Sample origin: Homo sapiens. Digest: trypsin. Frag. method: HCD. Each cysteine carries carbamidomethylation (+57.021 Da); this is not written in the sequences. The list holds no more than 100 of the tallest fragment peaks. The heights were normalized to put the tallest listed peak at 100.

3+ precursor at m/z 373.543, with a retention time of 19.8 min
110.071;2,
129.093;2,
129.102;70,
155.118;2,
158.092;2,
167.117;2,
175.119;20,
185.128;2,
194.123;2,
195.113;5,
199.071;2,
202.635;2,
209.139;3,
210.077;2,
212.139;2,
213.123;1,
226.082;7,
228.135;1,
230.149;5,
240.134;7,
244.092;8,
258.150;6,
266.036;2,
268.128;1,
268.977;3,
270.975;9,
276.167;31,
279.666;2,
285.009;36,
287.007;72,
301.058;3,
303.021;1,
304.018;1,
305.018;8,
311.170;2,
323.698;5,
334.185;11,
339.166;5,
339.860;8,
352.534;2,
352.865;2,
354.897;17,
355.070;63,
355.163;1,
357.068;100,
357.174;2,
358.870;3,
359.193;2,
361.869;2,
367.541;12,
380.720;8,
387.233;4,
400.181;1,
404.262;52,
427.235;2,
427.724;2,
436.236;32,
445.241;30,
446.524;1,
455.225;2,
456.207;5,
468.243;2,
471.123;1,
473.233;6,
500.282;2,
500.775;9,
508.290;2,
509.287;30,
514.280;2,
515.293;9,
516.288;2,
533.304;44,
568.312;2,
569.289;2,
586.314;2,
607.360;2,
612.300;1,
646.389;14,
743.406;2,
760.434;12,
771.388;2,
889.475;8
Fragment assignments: y1-NH3 158.092 | y1 175.119 | y3-NH3(2+) 194.123 | y3(2+) 202.635 | b2-H2O 212.139 | b2-NH3 213.123 | internal EN-H2O 226.082 | internal NL 228.135 | b2 230.149 | internal EN 244.092 | y4-H2O(2+) 258.150 | y2 276.167 | y5(2+) 323.698 | internal ENL-H2O 339.166 | y8(3+) 339.860 | internal ENL 357.174 | b3 359.193 | prec-H2O(3+) 367.541 | y6(2+) 380.720 | y3-NH3 387.233 | y3 404.262 | y7-H2O(2+) 436.236 | y7(2+) 445.241 | b4-H2O 455.225 | b4-NH3 456.207 | b4 473.233 | y8-H2O(2+) 500.282 | y8-NH3(2+) 500.775 | y8(2+) 509.287 | y4-H2O 515.293 | y4 533.304 | b5-H2O 568.312 | b5-NH3 569.289 | y5 646.389 | y6-NH3 743.406 | y6 760.434 | y7 889.475
Putative IDs: {"TKENLEKTR": "confident"}
PTMs: none
Matched intensity: 46%